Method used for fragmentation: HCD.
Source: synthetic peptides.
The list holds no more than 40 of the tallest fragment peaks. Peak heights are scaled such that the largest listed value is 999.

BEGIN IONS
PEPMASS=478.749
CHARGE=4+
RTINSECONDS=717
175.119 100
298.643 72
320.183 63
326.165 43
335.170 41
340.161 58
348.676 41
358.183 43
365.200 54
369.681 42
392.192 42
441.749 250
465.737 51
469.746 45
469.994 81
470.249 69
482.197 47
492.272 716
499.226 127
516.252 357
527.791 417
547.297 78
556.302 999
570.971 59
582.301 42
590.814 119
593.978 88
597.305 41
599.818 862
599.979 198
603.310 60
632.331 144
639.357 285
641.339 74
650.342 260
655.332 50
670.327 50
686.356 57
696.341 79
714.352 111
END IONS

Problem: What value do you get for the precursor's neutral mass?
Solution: The expression (m/z − 1.00728) × 4 evaluates to 1910.967 Da.

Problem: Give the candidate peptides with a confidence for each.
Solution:
- NSRTGPTSGATSRPPAAQR, 99%

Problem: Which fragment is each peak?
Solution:
y1: 175.119
y6: 639.357
y6++: 320.183
y8++: 441.749
y9++: 492.272
y10++: 527.791
y11++: 556.302
y12++: 599.818
y13++: 650.342
y17+++: 570.971
y18+++: 599.979
b3: 358.183
b5: 516.252
b7: 714.352
y11-H2O++: 547.297
y12-H2O++: 590.814
y13-H2O++: 641.339
b5-NH3: 499.226
b6-NH3++: 298.643
b7-H2O: 696.341
b7-H2O++: 348.676
b8-H2O++: 392.192
a7: 686.356

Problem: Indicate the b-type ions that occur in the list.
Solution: b3, b5 and b7.

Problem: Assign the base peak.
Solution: Peak m/z 556.302 -> y11++: the last 11 residues (GATSRPPAAQR), charge 2+.